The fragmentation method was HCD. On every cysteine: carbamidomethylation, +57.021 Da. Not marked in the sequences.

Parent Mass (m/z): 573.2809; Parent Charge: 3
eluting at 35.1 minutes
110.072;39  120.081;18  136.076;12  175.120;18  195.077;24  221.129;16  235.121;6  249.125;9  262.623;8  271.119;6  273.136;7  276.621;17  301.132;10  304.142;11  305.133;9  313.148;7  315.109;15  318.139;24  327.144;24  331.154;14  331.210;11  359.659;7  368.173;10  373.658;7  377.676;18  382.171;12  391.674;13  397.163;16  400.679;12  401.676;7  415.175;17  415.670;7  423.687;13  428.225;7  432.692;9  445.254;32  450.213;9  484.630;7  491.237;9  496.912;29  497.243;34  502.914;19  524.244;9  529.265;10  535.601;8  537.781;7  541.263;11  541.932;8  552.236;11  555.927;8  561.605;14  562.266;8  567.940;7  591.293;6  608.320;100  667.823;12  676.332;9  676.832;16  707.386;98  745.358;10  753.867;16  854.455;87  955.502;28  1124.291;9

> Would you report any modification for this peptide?
No, none to report.

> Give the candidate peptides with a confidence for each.
* NPHYNHTFVYNGVR (prob. 0.99)

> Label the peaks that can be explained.
| m/z | ion |
|---|---|
| 110.072 | immonium H |
| 120.081 | immonium F |
| 136.076 | immonium Y |
| 175.120 | y1 |
| 195.077 | b2-NH3 |
| 221.129 | internal TF-CO |
| 235.121 | internal PH |
| 249.125 | internal TF |
| 273.136 | internal HY-CO |
| 301.132 | internal HY |
| 331.154 | b3-H2O |
| 331.210 | y3 |
| 373.658 | b6-NH3^2 |
| 382.171 | b6^2 |
| 415.175 | internal HYN |
| 423.687 | b7-H2O^2 |
| 428.225 | y4-NH3 |
| 432.692 | b7^2 |
| 445.254 | y4 |
| 502.914 | y12^3 |
| 537.781 | y9-H2O^2 |
| 552.236 | internal HYNH |
| 591.293 | y5-NH3 |
| 608.320 | y5 |
| 676.332 | y11-H2O^2 |
| 676.832 | y11-NH3^2 |
| 707.386 | y6 |
| 745.358 | y12-NH3^2 |
| 753.867 | y12^2 |
| 854.455 | y7 |
| 955.502 | y8 |